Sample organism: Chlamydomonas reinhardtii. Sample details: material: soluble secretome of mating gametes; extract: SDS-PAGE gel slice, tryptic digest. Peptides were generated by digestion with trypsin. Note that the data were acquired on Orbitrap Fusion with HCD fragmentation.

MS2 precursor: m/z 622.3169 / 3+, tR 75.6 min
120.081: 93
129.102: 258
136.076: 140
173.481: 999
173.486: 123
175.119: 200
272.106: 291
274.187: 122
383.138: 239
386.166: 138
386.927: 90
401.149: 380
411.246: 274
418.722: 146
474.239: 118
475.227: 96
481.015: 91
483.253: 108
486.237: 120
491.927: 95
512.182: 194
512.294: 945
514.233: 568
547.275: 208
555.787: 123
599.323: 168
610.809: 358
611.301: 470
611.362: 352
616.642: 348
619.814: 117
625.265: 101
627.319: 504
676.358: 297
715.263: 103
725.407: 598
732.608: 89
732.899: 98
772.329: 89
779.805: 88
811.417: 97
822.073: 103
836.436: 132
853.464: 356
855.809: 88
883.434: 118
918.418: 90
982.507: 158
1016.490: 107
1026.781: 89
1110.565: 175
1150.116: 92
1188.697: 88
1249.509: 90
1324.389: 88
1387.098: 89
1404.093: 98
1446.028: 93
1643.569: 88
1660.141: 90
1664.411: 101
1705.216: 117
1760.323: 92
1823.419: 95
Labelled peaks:
- 175.119: y1
- 274.187: y2
- 411.246: y3
- 512.294: y4
- 611.362: y5
- 725.407: y6
- 853.464: y7
- 982.507: y8
- 1110.565: y9
- 555.787: y9++
- 619.814: y10++
- 676.358: y11++
- 732.899: y12++
- 272.106: b2
- 401.149: b3
- 514.233: b4
- 627.319: b5
- 883.434: b7
- 836.436: y7-NH3
- 418.722: y7-NH3++
- 547.275: y9-NH3++
- 610.809: y10-H2O++
- 611.301: y10-NH3++
- 383.138: b3-H2O
- 486.237: a4
- 599.323: a5
- 616.642: parent-NH3+++
- 386.166: int(QQE)
Candidate peptides:
- C[+39.9949]KELLQQEQNVTHVR (favoured)